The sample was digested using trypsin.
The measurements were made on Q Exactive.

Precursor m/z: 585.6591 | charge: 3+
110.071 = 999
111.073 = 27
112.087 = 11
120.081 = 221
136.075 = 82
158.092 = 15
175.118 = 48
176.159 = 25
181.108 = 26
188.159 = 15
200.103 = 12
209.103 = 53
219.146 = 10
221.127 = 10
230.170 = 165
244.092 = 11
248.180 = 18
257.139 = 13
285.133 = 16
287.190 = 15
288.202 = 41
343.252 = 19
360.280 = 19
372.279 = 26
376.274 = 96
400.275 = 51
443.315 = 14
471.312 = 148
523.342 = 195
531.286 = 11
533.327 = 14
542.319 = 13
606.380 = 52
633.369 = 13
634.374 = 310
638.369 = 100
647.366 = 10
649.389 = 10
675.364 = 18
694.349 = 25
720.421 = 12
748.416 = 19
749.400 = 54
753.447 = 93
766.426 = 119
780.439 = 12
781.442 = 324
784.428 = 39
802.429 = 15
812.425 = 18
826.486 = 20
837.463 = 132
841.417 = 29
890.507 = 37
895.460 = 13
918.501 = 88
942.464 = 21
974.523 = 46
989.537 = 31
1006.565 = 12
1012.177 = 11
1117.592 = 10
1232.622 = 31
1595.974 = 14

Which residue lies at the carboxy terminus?
K = lysine.

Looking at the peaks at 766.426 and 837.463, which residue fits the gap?
With a residue mass of 71.037, alanine (A) matches the gap of 71.037.

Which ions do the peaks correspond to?
376.27	y1
523.34	y2
638.37	y3
766.43	y4
837.46	y5
974.52	y6
287.19	b1
400.28	b2
471.31	b3
634.37	b4
781.44	b5
918.50	b6
989.54	b7
1117.59	b8
1232.62	b9
748.42	y4-H2O
749.40	y4-NH3
372.28	a2
443.32	a3
606.38	a4
753.45	a5
890.51	a6
181.11	int. HA-CO
200.10	int. AQ
209.10	int. HA
244.09	int. QD
257.14	int. FH-CO
285.13	int. FH
110.07	imm(H)
120.08	imm(F)
136.08	imm(Y)
230.17	cleaved tag
111.07	imm(H) isotope

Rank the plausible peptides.
[TMT6plex]-GIAYFHAQDFK[TMT6plex] (high)

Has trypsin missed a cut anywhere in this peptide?
No missed cleavages.

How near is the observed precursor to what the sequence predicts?
By calculation the m/z is 585.6592, which means an error of -0.2 ppm.

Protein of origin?
Suppressor of G2 allele of SKP1 homolog (NEMVEDRAFT_v1g107214, A7S726), residues 50 to 60.

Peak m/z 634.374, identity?
The signal at m/z 634.374 corresponds to b4, namely the first 4 residues (GIAY), charge 1+.